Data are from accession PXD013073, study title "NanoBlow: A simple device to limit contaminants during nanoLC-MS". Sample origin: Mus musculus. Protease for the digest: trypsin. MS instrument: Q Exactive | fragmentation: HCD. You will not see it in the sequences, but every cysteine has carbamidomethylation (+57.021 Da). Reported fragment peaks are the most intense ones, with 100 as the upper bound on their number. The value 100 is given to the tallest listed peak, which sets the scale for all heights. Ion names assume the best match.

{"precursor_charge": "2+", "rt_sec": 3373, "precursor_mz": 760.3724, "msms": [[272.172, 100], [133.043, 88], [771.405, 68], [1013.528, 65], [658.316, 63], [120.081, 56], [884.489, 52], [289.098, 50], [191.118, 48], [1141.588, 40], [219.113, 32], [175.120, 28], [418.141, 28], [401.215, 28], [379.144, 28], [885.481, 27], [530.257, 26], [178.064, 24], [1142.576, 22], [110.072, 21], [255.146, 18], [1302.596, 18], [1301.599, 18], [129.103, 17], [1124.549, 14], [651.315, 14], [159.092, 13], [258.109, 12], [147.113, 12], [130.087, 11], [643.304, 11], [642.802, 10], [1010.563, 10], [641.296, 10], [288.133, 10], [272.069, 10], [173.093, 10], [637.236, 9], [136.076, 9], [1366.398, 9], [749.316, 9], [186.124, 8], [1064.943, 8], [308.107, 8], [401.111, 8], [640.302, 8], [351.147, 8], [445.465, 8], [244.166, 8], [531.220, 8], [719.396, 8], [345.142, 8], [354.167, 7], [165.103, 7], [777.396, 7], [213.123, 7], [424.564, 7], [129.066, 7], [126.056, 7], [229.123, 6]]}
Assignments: [(175.120, "y1 +R"), (272.172, "y2 +P"), (401.215, "y3 +E"), (530.257, "y4 +E"), (658.316, "y5 +Q"), (771.405, "y6 +L"), (884.489, "y7 +L"), (1013.528, "y8 +E"), (1141.588, "y9 +Q"), (651.315, "y10++ +C"), (219.113, "b2 +AF"), (379.144, "b3 +C"), (255.146, "y2-NH3"), (640.302, "y5-H2O"), (641.296, "y5-NH3"), (642.802, "y10-NH3++"), (191.118, "a2"), (351.147, "a3"), (258.109, "internal QE"), (289.098, "internal CQ"), (308.107, "internal FC"), (418.141, "internal CQE"), (531.220, "internal CQEL"), (120.081, "F immonium"), (133.043, "C(cam) immonium"), (643.304, "y10-NH3++ iso1")]
Top hit: AFCQELLQEEPR [0.99]
Modifications: only the fixed ones
Mass error: +10.9 ppm
Matched intensity: 70%
Bond coverage: 10 of 11
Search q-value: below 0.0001
Organism: Mus musculus
Measured neutral mass: 1518.730 Da